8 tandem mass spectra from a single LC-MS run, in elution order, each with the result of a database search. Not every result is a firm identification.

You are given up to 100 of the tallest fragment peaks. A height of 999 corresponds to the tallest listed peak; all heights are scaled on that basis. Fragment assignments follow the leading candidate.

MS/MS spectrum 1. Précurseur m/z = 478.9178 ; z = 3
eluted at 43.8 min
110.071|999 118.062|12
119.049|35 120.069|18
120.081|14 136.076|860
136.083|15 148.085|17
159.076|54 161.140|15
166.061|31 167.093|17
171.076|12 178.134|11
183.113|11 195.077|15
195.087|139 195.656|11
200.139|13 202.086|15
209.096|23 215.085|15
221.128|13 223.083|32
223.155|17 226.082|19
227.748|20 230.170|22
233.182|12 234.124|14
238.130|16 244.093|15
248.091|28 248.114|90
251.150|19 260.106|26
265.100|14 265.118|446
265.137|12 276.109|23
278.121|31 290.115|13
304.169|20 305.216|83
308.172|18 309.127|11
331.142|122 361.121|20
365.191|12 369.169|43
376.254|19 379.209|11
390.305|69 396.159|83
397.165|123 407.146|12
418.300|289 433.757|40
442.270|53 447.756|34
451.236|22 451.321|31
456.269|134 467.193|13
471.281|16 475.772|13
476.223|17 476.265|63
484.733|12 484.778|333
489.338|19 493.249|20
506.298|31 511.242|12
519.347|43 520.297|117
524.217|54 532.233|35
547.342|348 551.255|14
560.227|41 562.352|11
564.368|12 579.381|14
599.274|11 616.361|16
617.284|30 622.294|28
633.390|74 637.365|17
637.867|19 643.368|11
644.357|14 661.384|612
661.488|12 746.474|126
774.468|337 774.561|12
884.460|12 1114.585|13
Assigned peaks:
y2: 265.118
y3: 396.159
y4: 467.193
y5: 524.217
y6^2: 331.142
b1: 418.300
b2: 547.342
b3: 661.384
b4: 774.468
b5^2: 456.269
b6^2: 484.778
b7^2: 520.297
b3-H2O: 643.368
b3-NH3: 644.357
b5-NH3^2: 447.756
b6-H2O^2: 475.772
b6-NH3^2: 476.265
a1: 390.305
a2: 519.347
a3: 633.390
a4: 746.474
internal-HG-CO: 167.093
internal-HG: 195.087
internal-LH-CO: 223.155
internal-EN-H2O: 226.082
internal-EN: 244.093
internal-LH: 251.150
internal-GAM: 260.106
internal-LHG: 308.172
internal-NLH: 365.191
internal-LHGA: 379.209
internal-HGAM: 397.165
imm(H): 110.071
imm(Y): 136.076
whole tag: 305.216
Peptide call: [+304.2071]-LENLHGAMYT[-18.0106] 85%
Molecular formula: C58[13C]7H100N14[15N]2O18S
Source protein: E3 ubiquitin-protein ligase RNF181 (RNF181, Q9P0P0)
Location: 144-153
Organism: Homo sapiens
Measured neutral mass: 1433.732 Da

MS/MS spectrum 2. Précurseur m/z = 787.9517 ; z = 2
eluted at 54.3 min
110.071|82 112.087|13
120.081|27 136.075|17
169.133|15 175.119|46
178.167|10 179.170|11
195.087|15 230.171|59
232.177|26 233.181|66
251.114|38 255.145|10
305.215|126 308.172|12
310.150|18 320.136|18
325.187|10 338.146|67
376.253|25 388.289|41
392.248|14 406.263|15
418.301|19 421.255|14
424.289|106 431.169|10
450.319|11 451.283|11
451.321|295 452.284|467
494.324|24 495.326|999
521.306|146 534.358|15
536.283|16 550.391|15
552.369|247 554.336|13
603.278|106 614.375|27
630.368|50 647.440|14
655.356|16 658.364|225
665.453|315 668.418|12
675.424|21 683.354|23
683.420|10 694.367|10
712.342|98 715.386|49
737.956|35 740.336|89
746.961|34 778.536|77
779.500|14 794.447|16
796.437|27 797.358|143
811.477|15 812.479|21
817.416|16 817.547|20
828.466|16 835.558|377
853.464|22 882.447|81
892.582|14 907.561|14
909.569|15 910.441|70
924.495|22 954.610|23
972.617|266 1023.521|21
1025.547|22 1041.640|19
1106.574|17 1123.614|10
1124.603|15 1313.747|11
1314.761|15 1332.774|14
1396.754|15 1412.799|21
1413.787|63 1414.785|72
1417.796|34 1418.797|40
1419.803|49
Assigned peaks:
y1: 451.321
y2: 552.369
y3: 665.453
y4: 778.536
y5: 835.558
y6: 972.617
y7: 1123.614
b1: 452.284
b2: 603.278
b3: 740.336
b4: 797.358
b5: 910.441
b6: 1023.521
y2-H2O: 534.358
y3-H2O: 647.440
y5-H2O: 817.547
y6-H2O: 954.610
a1: 424.289
a3: 712.342
a5: 882.447
internal-HG: 195.087
internal-HGI: 308.172
internal-HGIL: 421.255
imm(H): 110.071
imm(F): 120.081
whole tag: 305.215
Peptide call: [+304.2071]-FC[+47.9847]HGILTK[+304.2071] 90%
Molecular formula: C58[13C]14H117N13[15N]4O19S
Source protein: Golgi apparatus protein 1 (GLG1, Q92896)
Location: 949-956
Organism: Homo sapiens
Measured neutral mass: 1573.889 Da

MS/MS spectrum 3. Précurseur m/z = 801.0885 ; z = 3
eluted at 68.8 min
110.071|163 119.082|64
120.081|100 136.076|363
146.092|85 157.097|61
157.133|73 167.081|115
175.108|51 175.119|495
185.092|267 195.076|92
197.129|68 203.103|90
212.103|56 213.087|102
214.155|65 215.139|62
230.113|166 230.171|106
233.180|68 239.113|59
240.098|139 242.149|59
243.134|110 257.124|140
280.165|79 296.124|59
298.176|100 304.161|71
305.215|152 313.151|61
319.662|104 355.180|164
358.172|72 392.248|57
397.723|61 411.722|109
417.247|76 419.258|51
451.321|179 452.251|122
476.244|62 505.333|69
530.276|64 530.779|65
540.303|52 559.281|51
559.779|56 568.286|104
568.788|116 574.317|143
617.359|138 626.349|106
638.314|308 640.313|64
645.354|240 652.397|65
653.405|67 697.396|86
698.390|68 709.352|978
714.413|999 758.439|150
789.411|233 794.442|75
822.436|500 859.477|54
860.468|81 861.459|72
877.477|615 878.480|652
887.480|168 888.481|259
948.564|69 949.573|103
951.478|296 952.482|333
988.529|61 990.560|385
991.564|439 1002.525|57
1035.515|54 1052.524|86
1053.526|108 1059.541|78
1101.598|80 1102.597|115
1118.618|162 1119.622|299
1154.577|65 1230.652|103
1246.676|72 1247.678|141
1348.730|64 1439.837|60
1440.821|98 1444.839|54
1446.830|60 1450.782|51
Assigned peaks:
y1: 175.119
y2: 304.161
y3: 417.247
y5: 617.359
y6: 714.413
y7: 877.477
y8: 990.560
y9: 1118.618
y10: 1246.676
y13^2: 789.411
b1: 452.251
b3: 638.314
b4: 709.352
b5: 822.436
b6: 951.478
b7: 1052.524
y9-NH3: 1101.598
b3-CH4SO: 574.317
b4-CH4SO: 645.354
b5-CH4SO: 758.439
b6-CH4SO: 887.480
b7-CH4SO: 988.529
a5: 794.442
internal-PS-CO: 157.097
internal-PS-H2O: 167.081
internal-TT-CO: 175.108
internal-PS: 185.092
internal-TT: 203.103
internal-TQ-H2O: 212.103
internal-QL-CO: 214.155
internal-IE-CO: 215.139
internal-TQ: 230.113
internal-QL: 242.149
internal-IE: 243.134
internal-QQ: 257.124
internal-PSL-H2O: 280.165
internal-PSL: 298.176
internal-TQQ: 358.172
internal-PSLLE: 540.303
imm(Y): 136.076
whole tag: 305.215
y7 13C: 878.480
b6-CH4SO 13C: 888.481
b6 13C: 952.482
y8 13C: 991.564
b7 13C: 1053.526
y9-NH3 13C: 1102.597
y9 13C: 1119.622
y10 13C: 1247.678
Peptide call: [+304.2071]-M[+15.9949]GEAIETTQQLYPSLLER picked at isotope +2 98%
Molecular formula: C98[13C]7H172N24[15N]2O35S
Source protein: Ran-binding protein 9 (RANBP9, Q96S59)
Location: 419-436
Organism: Homo sapiens
Measured neutral mass: 2400.244 Da (M+2 peak)

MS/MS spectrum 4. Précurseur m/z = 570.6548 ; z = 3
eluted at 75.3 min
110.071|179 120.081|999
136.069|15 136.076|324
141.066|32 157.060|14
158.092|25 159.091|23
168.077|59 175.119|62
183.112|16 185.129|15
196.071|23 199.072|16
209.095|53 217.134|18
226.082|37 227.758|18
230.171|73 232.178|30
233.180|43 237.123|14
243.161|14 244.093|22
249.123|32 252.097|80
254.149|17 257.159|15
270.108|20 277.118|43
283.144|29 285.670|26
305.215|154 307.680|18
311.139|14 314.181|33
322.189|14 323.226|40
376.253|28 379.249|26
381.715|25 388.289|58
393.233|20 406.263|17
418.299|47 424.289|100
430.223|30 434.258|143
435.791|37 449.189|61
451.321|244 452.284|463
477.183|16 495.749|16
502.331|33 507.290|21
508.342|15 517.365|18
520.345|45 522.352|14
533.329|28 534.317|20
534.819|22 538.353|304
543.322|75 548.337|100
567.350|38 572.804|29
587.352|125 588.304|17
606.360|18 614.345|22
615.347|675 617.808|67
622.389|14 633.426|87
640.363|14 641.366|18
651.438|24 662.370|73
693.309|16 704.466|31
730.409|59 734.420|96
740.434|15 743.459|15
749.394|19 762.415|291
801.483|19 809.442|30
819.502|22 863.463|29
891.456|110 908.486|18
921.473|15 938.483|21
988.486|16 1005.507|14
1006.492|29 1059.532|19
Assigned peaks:
y1: 451.321
y2: 538.353
y3: 651.438
y5: 819.502
b1: 452.284
b2: 615.347
b3: 762.415
b4: 891.456
b5: 988.486
y2-H2O: 520.345
y3-H2O: 633.426
y4-H2O: 704.466
y5-H2O: 801.483
a1: 424.289
a2: 587.352
a3: 734.420
a4: 863.463
internal-AL: 185.129
internal-FE-CO: 249.123
internal-FE: 277.118
internal-YF-CO: 283.144
internal-YF: 311.139
imm(F): 120.081
imm(Y): 136.076
whole tag: 305.215
Peptide call: [+304.2071]-FYFEN[-17.0265]ALSK[+304.2071] 75%
Measured neutral mass: 1708.943 Da

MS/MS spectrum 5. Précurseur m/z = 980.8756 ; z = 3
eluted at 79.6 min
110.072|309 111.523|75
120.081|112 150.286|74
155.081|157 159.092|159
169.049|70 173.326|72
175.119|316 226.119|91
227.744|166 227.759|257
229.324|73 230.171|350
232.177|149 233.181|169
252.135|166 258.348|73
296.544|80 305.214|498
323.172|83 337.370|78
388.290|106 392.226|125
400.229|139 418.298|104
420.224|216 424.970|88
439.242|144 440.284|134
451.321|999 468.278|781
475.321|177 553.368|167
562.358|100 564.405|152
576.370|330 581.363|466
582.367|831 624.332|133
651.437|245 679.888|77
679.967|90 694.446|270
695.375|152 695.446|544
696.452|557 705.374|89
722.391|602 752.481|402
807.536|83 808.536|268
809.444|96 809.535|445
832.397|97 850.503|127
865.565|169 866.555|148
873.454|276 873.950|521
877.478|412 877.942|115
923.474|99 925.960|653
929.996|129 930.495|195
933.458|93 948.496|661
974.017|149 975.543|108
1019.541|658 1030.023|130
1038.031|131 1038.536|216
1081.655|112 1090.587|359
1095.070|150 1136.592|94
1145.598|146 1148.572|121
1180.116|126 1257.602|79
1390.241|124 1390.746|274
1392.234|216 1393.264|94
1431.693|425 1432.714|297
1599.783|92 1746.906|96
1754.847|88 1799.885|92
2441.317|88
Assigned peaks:
y1: 451.321
y2: 564.405
y3: 651.437
y4: 752.481
y5: 865.565
y7: 1081.655
b10^2: 695.375
b12^2: 809.444
b13: 1746.906
b13^2: 873.950
b14^2: 930.495
b15^2: 974.017
b16^2: 1038.536
b17^2: 1095.070
b18^2: 1145.598
b6-NH3: 933.458
b16-NH3^2: 1030.023
b18-H2O^2: 1136.592
b19-H2O^2: 1180.116
whole tag: 305.214
Peptide call: [+304.2071]-SESGERPQITIN[+0.9840]EISEITSIK[+304.2071] 85%
Molecular formula: C114[13C]14H216N28[15N]4O45
Source protein: Histone acetyltransferase KAT5 (KAT5, Q92993)
Location: 431-451
Organism: Homo sapiens
Measured neutral mass: 2939.605 Da

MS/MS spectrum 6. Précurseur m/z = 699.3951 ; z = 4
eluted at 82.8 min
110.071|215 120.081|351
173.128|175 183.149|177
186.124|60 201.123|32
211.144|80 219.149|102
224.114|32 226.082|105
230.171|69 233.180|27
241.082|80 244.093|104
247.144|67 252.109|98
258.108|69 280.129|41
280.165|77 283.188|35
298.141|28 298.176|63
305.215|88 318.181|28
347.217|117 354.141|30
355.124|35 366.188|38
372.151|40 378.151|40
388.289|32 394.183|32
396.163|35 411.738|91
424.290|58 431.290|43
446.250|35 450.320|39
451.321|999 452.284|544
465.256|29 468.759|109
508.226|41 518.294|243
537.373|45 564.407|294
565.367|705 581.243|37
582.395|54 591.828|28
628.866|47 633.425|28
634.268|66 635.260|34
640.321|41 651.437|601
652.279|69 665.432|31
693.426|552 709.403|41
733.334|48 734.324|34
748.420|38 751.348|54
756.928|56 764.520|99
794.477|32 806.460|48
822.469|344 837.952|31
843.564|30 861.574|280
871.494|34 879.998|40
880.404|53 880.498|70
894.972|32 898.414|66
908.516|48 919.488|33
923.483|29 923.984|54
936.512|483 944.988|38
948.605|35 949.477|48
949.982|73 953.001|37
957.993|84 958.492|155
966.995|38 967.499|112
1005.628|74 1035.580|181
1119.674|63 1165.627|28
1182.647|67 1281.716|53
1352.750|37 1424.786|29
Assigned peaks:
y1: 451.321
y2: 564.407
y3: 651.437
y4: 764.520
y5: 861.574
y5^2: 431.290
y6: 948.605
y7: 1005.628
y8: 1119.674
y9^2: 628.866
y12^2: 756.928
y13^2: 806.460
y14^2: 879.998
b1: 452.284
b2: 565.367
b3: 693.426
b4: 822.469
b5: 936.512
b6: 1035.580
b7: 1182.647
b8: 1281.716
b9: 1352.750
b12^2: 837.952
b13^2: 894.972
b14^2: 923.483
b15^2: 966.995
y3-H2O: 633.425
y5-H2O: 843.564
y11-NH3: 1424.786
y12-NH3^2: 748.420
b5-NH3: 919.488
b7-NH3: 1165.627
b15-H2O^2: 957.993
b15-NH3^2: 958.492
a1: 424.290
a2: 537.373
a3: 665.432
a4: 794.477
a5: 908.516
internal-LS-CO: 173.128
internal-PL-CO: 183.149
internal-LS: 201.123
internal-PL: 211.144
internal-VF-CO: 219.149
internal-NH-CO: 224.114
internal-EN-H2O: 226.082
internal-EN: 244.093
internal-VF: 247.144
internal-NH: 252.109
internal-QE: 258.108
internal-SPL-H2O: 280.165
internal-SPL: 298.176
internal-FVA: 318.181
internal-QEN-H2O: 354.141
internal-QEN: 372.151
internal-AANH: 394.183
internal-HNGS: 396.163
imm(H): 110.071
imm(F): 120.081
whole tag: 305.215
y14^2 13C: 880.498
b14^2 13C: 923.984
b15^2 13C: 967.499
Peptide call: [+304.2071]-FIQENVFVAANHNGSPLSIK[+304.2071] picked at isotope +1 99%
Molecular formula: C115[13C]14H203N29[15N]4O35
Source protein: Uridine 5'-monophosphate synthase (UMPS, P11172)
Location: 200-219
Organism: Homo sapiens
Measured neutral mass: 2793.551 Da (M+1 peak)

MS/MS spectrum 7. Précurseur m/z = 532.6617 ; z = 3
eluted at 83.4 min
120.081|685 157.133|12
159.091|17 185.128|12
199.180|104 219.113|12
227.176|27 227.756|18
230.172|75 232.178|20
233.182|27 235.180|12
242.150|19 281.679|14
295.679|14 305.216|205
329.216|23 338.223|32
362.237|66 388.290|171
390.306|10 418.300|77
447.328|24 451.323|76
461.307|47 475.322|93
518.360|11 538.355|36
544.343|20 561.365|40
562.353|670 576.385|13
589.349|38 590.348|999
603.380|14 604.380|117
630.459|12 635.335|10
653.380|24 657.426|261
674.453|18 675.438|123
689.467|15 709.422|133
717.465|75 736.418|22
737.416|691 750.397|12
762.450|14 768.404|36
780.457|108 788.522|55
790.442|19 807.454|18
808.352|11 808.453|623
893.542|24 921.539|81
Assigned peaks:
y1: 451.323
y2: 562.353
y2^2: 281.679
y3: 675.438
y3^2: 338.223
y4: 788.522
b1: 362.237
b2: 475.322
b3: 590.348
b4: 737.416
b5: 808.453
b6: 921.539
y2-H2O: 544.343
y3-H2O: 657.426
b5-H2O: 790.442
a2: 447.328
a4: 709.422
a5: 780.457
a6: 893.542
internal-AL-CO: 157.133
internal-AL: 185.128
internal-LL-CO: 199.180
internal-FA: 219.113
internal-LL: 227.176
imm(F): 120.081
whole tag: 305.216
Peptide call: [+304.2071]-GLDFALLQ[-17.0265]K[+304.2071] 75%
Measured neutral mass: 1594.963 Da

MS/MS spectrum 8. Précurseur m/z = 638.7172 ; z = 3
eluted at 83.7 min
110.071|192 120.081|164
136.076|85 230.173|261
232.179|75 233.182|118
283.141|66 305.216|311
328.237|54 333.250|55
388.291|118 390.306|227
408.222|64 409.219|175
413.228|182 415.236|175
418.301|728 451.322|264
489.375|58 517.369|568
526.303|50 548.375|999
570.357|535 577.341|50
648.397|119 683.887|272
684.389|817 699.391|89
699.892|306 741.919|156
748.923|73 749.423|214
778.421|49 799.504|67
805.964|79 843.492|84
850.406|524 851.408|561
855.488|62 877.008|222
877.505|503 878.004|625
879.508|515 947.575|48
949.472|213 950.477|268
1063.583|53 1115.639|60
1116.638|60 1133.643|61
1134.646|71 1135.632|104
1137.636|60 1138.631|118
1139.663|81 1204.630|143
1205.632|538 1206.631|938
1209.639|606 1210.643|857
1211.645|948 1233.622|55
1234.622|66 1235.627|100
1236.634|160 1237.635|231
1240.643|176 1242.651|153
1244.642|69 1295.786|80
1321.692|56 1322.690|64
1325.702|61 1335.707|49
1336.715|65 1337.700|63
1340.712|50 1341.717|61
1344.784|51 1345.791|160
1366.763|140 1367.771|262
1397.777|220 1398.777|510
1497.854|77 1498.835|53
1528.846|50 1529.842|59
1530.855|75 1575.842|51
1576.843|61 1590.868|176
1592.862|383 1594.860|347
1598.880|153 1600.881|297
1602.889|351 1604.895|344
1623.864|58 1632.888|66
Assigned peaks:
y1: 451.322
y2: 548.375
y5: 855.488
y7: 1115.639
y10: 1397.777
y10^2: 699.391
y11^2: 748.923
b1: 418.301
b2: 517.369
b5: 799.504
b10: 1366.763
a1: 390.306
a2: 489.375
imm(F): 120.081
whole tag: 305.216
y7 13C: 1116.638
Peptide call: [+304.2071]-IVPGQFLAVDPK[+304.2071] and a sodium ion in place of a proton (+21.982 Da), position not fixed by the fragments 90%
Source protein: Splicing factor 3B subunit 3 (SF3B3, Q15393)
Location: 115-126
Organism: Homo sapiens
Measured neutral mass: 1913.130 Da

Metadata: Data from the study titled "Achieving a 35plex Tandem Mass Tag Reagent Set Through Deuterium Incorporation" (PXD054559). The biological source of the sample is Homo sapiens. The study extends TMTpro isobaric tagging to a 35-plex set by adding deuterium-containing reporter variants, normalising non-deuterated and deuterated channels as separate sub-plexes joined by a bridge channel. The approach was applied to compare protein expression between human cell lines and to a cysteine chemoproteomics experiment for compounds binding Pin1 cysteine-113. Cell lysis in 8 M urea/EPPS, reduction (TCEP), alkylation (iodoacetamide), chloroform-methanol precipitation, Lys-C/trypsin digestion, TMTpro/TMTproD labelling with bridge channel, pooling, Sep-Pak desalting; Orbitrap Exploris 480 / Eclipse LC-MS/MS. Sample details: material: cells. The digestion used trypsin. Method used for fragmentation: HCD.